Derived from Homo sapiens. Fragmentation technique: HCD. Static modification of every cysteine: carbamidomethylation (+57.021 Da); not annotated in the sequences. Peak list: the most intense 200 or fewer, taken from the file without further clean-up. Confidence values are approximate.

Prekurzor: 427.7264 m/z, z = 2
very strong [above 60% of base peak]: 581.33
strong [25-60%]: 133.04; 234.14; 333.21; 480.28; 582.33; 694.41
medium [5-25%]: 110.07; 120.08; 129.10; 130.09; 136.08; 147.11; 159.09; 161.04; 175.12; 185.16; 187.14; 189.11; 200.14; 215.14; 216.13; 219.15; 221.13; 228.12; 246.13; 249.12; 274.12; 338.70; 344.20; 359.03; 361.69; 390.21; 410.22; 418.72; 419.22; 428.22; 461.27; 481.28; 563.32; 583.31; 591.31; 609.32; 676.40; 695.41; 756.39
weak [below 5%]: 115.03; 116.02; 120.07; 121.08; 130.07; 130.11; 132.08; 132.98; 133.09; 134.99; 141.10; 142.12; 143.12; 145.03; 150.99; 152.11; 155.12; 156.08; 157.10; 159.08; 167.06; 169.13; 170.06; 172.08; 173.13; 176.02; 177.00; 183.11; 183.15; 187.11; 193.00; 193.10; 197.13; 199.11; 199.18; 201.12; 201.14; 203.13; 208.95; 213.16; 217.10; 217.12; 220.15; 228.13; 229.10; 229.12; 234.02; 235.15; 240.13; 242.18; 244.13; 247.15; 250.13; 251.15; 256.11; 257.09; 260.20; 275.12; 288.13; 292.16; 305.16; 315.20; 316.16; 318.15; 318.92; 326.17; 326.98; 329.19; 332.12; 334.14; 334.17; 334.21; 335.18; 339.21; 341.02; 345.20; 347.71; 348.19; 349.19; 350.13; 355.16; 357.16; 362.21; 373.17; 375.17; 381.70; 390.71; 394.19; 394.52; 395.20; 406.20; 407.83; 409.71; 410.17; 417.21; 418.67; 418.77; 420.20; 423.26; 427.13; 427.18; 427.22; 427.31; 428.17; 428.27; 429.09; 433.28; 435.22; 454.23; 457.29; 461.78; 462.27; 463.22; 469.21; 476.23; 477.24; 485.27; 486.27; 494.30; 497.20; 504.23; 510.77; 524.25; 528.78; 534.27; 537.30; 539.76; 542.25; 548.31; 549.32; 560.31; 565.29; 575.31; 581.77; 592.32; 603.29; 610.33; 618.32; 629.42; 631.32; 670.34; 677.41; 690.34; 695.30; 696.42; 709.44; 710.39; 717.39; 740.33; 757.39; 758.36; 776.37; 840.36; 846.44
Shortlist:
1. CLTFVSK [0.99]
Precursor error: +1.7 ppm; Bonds covered: 6 of 6; Precursor neutral mass: 853.438 Da
Fragment matches:
- 581.33: y5
- 480.28: y4
- 234.14: y2
- 694.41: y6
- 133.04: a1
- 582.33: y5+i
- 333.21: y3
- 129.10: y1-H2O
- 120.08: imm. F
- 219.15: internal-FV-CO
- 695.41: y6+i
- 147.11: y1
- 249.12: internal-TF
- 481.28: y4+i
- 418.72: precursor-H2O^2
- 215.14: internal-LT
- 344.20: internal-LTF-H2O
- 187.14: internal-LT-CO
- 216.13: y2-H2O
- 274.12: b2
- 676.40: y6-H2O
- 130.09: y1-NH3
- 221.13: internal-TF-CO
- 338.70: y6-H2O^2
- 419.22: precursor-H2O^2+i
- 563.32: y5-H2O
- 461.27: internal-LTFV
- 246.13: a2
- 347.71: y6^2
- 375.17: b3
- 348.19: internal-TFV
- 235.15: y2+i
- 357.16: b3-H2O
- 362.21: internal-LTF
- 334.21: y3+i
- 677.41: y6-H2O+i
- 247.15: internal-FV
- 187.11: internal-VS
- 435.22: internal-TFVS
- 197.13: internal-LT-H2O
- 504.23: b4-H2O
- 315.20: y3-H2O
- 462.27: y4-H2O
- 334.17: internal-FVS
- 256.11: b2-H2O
- 339.21: y6-H2O^2+i
- 316.16: internal-FVS-H2O
- 250.13: internal-TF+i
- 696.42: y6+2i
- 130.11: y1-H2O+i
- 345.20: internal-LTF-H2O+i
- 217.12: y2-NH3
- 603.29: b5-H2O
- 349.19: internal-TFV+i
- 220.15: internal-FV-CO+i
- 121.08: imm. F+i
- 275.12: b2+i